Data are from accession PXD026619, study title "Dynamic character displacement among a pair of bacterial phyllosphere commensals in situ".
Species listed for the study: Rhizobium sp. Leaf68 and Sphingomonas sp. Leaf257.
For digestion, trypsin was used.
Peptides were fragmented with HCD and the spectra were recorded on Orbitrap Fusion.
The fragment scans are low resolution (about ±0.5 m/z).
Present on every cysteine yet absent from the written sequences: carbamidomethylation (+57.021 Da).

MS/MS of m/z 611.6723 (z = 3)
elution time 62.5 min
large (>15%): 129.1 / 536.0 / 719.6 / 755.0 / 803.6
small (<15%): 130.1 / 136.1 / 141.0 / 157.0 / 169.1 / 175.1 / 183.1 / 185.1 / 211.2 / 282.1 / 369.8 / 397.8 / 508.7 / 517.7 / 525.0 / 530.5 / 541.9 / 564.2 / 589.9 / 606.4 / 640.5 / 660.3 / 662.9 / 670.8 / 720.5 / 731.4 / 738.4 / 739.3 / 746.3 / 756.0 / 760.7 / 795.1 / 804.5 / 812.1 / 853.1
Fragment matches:
136.1	Y immonium
175.1	y1
211.2	b2-NH3
369.8	y5^2
536.0	y14^3
541.9	y9^2
606.4	y10^2
662.9	y11^2
719.6	y12^2
738.4	y5
755.0	y13^2
803.6	y14^2
853.1	y15^2
Top hit: KVPALLETAGDRPFYR (secure)
PTMs: none; Molecular formula: C84H133N23O23; Explained intensity: 57%; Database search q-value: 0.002; Observed mass: 1831.995 Da; Order taken from the database: T8-D11, R12-Y15